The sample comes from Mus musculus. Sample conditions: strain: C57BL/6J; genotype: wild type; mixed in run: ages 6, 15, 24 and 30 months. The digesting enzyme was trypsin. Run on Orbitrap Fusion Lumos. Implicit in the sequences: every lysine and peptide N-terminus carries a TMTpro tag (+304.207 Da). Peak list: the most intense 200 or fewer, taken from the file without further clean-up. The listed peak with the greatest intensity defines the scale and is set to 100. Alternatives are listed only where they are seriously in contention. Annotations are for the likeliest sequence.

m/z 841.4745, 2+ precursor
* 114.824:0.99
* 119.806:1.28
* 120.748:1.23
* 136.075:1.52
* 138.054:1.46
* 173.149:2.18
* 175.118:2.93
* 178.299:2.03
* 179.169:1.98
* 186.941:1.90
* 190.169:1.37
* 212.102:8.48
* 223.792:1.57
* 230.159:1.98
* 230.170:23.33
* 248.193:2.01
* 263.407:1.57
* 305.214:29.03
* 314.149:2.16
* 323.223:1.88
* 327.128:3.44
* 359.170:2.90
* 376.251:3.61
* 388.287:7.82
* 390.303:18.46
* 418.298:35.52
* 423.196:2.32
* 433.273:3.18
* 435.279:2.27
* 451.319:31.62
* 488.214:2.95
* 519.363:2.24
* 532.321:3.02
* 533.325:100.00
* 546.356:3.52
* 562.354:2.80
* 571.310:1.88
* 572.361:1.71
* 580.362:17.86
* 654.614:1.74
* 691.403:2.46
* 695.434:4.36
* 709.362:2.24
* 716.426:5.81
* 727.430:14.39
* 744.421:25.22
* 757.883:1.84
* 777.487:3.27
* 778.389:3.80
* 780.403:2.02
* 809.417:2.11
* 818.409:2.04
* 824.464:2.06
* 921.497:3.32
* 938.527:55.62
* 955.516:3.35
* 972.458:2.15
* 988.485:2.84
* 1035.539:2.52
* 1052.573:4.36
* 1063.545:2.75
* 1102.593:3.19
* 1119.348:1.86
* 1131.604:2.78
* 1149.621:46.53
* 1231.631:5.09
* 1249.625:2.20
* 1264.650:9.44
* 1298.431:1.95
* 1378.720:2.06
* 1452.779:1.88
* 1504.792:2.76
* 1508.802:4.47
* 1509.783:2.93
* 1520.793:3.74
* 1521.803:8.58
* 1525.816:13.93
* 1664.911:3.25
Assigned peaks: 451.319: y(1), 580.362: y(2), 727.430: y(3), 938.527: y(5), 1052.573: y(6), 1149.621: y(7), 1264.650: y(8), 418.298: b(1), 533.325: b(2), 744.421: b(4), 955.516: b(6), 1102.593: b(7), 1231.631: b(8), 562.354: y(2)-H2O, 921.497: y(5)-NH3, 1035.539: y(6)-NH3, 1131.604: y(7)-H2O, 390.303: a(1), 716.426: a(4), 212.102: PN internal, 327.128: DPN internal, 359.170: PNF internal, 423.196: PNPN internal, 488.214: PNFE internal, 305.214: cleaved tag
Call: IDPNPNFEK 99%
Modifications: only the fixed ones; Precursor mass error: +0.7 ppm; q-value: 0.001; Precursor neutral mass: 1680.934 Da; Order taken from the database: P5-N6